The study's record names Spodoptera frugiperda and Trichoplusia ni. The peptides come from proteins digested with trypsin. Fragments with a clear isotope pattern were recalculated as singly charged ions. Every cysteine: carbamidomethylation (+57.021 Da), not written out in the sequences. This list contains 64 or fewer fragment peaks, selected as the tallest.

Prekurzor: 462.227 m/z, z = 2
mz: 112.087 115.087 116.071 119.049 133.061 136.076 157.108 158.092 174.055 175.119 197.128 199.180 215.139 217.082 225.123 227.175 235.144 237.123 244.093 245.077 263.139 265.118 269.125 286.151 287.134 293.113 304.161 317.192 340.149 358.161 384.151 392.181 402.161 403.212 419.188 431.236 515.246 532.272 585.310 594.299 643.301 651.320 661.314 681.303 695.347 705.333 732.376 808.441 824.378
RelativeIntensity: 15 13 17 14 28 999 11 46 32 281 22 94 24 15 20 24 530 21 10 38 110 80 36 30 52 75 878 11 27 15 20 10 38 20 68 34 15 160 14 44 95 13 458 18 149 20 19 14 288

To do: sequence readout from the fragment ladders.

Since the precursor at m/z 462.227 has charge 2+, its neutral mass is 922.439 Da.

We read the y series from the C-terminus, starting from water plus a proton (19.018):
y1 175.119: +156.101 = R
y2 304.161: +129.042 = E
y3 419.188: +115.027 = D
y4 532.272: +113.084 = L/I
y5 661.314: +129.042 = E
y6 824.378: +163.064 = Y
Subtract the last y ion from the whole peptide (MH+): 99.07 = V

Series: b; read from: N-terminus; start: a proton (1.007):
b2 263.139: +262.132 = possibly V + Y
b3 392.181: +129.042 = E

The spectrum is assigned to VYELDER, calculated mass 922.440 Da. These steps cannot tell L from I.

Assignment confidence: 0.99
Identified fragments: 175.12 -> y1 | 304.16 -> y2 | 419.19 -> y3 | 532.27 -> y4 | 661.31 -> y5 | 824.38 -> y6 | 263.14 -> b2 | 392.18 -> b3 | 157.11 -> y1-H2O | 158.09 -> y1-NH3 | 286.15 -> y2-H2O | 287.13 -> y2-NH3 | 402.16 -> y3-NH3 | 515.25 -> y4-NH3 | 643.30 -> y5-H2O | 235.14 -> a2 | 217.08 -> int DE-CO | 245.08 -> int DE | 265.12 -> int YE-CO | 293.11 -> int YE | 340.15 -> int ELD-H2O | 358.16 -> int ELD | 112.09 -> imm. R-NH3 | 136.08 -> imm. Y